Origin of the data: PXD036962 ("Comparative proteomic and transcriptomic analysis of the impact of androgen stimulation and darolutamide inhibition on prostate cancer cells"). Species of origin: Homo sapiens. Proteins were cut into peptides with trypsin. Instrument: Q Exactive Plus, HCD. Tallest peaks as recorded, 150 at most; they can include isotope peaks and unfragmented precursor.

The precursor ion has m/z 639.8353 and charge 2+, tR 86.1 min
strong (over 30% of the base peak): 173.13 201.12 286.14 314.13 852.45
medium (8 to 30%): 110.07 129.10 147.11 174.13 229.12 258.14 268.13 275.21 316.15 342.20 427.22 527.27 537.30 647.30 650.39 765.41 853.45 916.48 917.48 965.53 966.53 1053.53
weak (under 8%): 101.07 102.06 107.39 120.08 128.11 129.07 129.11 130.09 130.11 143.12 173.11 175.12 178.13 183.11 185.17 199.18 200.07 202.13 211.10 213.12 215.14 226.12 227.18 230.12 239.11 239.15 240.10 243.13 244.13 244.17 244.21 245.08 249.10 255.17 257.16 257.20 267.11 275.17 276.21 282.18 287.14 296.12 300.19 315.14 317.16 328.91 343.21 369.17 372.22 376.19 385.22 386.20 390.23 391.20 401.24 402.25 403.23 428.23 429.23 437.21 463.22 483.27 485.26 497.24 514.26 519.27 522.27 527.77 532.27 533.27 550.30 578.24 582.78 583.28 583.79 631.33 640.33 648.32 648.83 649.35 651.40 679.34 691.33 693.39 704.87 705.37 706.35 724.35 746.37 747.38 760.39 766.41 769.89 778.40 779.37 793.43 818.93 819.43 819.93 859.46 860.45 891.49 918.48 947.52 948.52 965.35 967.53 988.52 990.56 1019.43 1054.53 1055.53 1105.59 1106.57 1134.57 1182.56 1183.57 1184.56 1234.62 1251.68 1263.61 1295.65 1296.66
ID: [+27.9949]-DGIISDIFDKK
ID confidence: 0.75
Other candidates: something else (prob. 0.25)
Precursor neutral mass: 1277.656 Da
Marked peaks: 147.11 y1, 275.21 y2, 390.23 y3, 537.30 y4, 650.39 y5, 765.41 y6, 852.45 y7, 965.53 y8, 483.27 y8²⁺, 314.13 b3, 427.22 b4, 129.10 y1-H2O, 130.09 y1-NH3, 257.20 y2-H2O, 372.22 y3-H2O, 947.52 y8-H2O, 296.12 b3-H2O, 724.35 b7-H2O, 286.14 a3, 316.15 internal-ISD, 376.19 internal-DIF, 391.20 internal-FDK, 429.23 internal-IISD, 463.22 internal-SDIF, 120.08 imm. F, 130.11 y1-H2O+i, 276.21 y2+i, 287.14 a3+i, 315.14 b3+i, 317.16 internal-ISD+i, 428.23 b4+i, 651.40 y5+i, 766.41 y6+i, 853.45 y7+i, 948.52 y8-H2O+i, 966.53 y8+i, 967.53 y8+2i